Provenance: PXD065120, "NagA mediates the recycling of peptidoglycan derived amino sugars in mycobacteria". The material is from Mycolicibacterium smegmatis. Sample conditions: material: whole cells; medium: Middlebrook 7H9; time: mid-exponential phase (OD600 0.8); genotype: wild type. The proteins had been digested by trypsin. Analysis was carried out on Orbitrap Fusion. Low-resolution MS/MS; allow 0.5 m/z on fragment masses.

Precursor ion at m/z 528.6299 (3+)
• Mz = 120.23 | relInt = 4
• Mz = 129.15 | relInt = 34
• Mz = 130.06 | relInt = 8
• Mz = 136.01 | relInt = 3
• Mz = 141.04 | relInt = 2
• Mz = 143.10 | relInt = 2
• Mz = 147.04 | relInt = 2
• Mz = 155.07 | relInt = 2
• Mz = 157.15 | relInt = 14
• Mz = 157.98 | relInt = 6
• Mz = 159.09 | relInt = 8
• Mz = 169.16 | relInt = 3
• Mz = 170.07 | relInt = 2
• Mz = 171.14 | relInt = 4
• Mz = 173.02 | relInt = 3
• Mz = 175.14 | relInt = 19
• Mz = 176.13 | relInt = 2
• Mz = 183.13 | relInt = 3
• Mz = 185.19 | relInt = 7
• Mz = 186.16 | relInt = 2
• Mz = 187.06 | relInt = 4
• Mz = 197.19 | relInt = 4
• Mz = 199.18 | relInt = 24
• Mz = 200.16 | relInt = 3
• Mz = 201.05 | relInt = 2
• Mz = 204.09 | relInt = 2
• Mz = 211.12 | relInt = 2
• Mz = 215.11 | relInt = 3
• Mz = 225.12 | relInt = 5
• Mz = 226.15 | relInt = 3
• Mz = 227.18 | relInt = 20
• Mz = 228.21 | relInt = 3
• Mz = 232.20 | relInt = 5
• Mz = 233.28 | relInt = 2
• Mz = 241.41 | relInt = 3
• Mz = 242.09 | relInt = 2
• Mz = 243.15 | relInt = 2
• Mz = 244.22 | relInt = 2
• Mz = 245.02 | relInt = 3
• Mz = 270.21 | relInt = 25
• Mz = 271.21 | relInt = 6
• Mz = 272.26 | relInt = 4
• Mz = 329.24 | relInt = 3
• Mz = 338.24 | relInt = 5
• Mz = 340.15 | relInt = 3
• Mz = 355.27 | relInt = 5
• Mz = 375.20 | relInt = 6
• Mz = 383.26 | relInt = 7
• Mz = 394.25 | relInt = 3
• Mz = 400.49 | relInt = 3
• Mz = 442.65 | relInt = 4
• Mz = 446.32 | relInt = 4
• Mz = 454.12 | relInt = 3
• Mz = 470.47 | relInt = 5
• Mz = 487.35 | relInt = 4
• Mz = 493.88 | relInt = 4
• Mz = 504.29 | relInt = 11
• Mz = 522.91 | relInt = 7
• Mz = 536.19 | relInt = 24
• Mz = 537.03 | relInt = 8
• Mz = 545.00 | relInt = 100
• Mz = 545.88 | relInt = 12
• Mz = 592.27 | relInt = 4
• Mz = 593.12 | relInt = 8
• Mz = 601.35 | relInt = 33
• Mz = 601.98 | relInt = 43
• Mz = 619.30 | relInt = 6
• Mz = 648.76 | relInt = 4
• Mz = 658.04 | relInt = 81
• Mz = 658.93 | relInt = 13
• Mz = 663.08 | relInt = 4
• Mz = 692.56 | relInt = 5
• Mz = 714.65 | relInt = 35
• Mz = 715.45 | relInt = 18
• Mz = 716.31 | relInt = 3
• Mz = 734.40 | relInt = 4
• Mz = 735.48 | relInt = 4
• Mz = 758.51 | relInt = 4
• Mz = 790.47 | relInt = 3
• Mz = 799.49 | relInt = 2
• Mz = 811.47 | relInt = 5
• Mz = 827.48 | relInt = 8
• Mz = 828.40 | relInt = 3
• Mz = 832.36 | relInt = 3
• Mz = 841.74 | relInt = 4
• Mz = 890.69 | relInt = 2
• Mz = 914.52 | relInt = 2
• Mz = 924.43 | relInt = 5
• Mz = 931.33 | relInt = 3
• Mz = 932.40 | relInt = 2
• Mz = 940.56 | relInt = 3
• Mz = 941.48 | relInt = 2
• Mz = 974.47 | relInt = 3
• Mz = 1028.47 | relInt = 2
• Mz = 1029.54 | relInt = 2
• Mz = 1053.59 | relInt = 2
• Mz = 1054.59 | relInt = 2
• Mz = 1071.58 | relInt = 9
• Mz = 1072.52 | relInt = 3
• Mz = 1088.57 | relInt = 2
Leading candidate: GVILIPTRDDELSR
Estimated probability: 0.99
Matched intensity: 51%
Bond coverage: 9 of 13
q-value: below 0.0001
Order not fixed by the main ion series: G1-V2, P6-R8, L12-S13
Peaks accounted for:
129.15  a2+
157.15  b2+
175.14  y1+
270.21  b3+
375.20  y3+
383.26  b4+
504.29  y4+
536.19  y9-NH3++ or y9-H2O++
545.00  y9++
601.35  y10++
619.30  y5+
658.04  y11++
714.65  y12++
734.40  y6+
1071.58  y9-NH3+
1072.52  y9-NH3+ 13C
1088.57  y9+